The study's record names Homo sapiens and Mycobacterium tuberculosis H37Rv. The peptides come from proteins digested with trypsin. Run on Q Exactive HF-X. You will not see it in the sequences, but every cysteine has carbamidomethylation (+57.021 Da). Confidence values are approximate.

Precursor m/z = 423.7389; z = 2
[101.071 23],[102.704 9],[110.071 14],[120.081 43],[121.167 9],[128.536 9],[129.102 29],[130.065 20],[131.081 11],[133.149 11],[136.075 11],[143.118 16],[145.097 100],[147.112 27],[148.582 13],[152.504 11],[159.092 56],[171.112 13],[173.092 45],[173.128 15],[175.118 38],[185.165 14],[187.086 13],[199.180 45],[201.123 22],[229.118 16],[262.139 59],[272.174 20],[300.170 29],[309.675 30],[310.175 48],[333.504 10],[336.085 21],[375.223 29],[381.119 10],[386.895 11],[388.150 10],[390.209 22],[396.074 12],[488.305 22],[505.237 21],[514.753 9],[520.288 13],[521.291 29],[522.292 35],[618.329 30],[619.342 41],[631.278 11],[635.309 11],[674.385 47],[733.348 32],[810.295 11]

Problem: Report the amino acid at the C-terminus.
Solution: K, that is, lysine.

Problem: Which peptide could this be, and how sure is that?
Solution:
#1 TAWLIDK	99%

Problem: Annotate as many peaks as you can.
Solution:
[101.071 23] n/a,[102.704 9] n/a,[110.071 14] n/a,[120.081 43] n/a,[121.167 9] n/a,[128.536 9] n/a,[129.102 29] y1-18,[130.065 20] n/a,[131.081 11] n/a,[133.149 11] n/a,[136.075 11] n/a,[143.118 16] n/a,[145.097 100] a2,[147.112 27] y1,[148.582 13] n/a,[152.504 11] n/a,[159.092 56] immonium W,[171.112 13] n/a,[173.092 45] b2,[173.128 15] n/a,[175.118 38] n/a,[185.165 14] n/a,[187.086 13] n/a,[199.180 45] n/a,[201.123 22] n/a,[229.118 16] n/a,[262.139 59] y2,[272.174 20] n/a,[300.170 29] n/a,[309.675 30] n/a,[310.175 48] n/a,[333.504 10] n/a,[336.085 21] n/a,[375.223 29] y3,[381.119 10] n/a,[386.895 11] n/a,[388.150 10] n/a,[390.209 22] n/a,[396.074 12] n/a,[488.305 22] y4,[505.237 21] n/a,[514.753 9] n/a,[520.288 13] n/a,[521.291 29] n/a,[522.292 35] n/a,[618.329 30] n/a,[619.342 41] n/a,[631.278 11] n/a,[635.309 11] n/a,[674.385 47] y5,[733.348 32] n/a,[810.295 11] n/a